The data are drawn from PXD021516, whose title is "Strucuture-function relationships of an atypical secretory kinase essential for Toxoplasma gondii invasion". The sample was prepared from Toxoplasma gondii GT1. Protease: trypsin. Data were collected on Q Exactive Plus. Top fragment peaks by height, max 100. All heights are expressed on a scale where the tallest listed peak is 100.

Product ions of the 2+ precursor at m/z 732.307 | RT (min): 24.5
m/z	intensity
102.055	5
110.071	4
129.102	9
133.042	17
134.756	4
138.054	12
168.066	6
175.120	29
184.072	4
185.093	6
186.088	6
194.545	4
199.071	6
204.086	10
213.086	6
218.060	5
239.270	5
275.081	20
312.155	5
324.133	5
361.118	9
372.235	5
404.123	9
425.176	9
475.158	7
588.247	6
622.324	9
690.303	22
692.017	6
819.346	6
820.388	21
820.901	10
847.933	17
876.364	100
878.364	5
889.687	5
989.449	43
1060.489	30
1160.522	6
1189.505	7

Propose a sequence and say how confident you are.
{"GGC[+57.0215]EALGEGEEAER": "near certain"}

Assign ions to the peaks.
175.120 (y1) | 690.303 (y6) | 819.346 (y7) | 876.364 (y8) | 989.449 (y9) | 1060.489 (y10) | 275.081 (b3) | 404.123 (b4) | 475.158 (b5) | 588.247 (b6) | 218.060 (internal GC[+57.0215]) | 361.118 (internal C[+57.0215]EA) | 102.055 (imm E) | 133.042 (imm C(cam))

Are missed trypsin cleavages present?
None were missed.

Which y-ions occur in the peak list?
y1, y6, y7, y8, y9 and y10.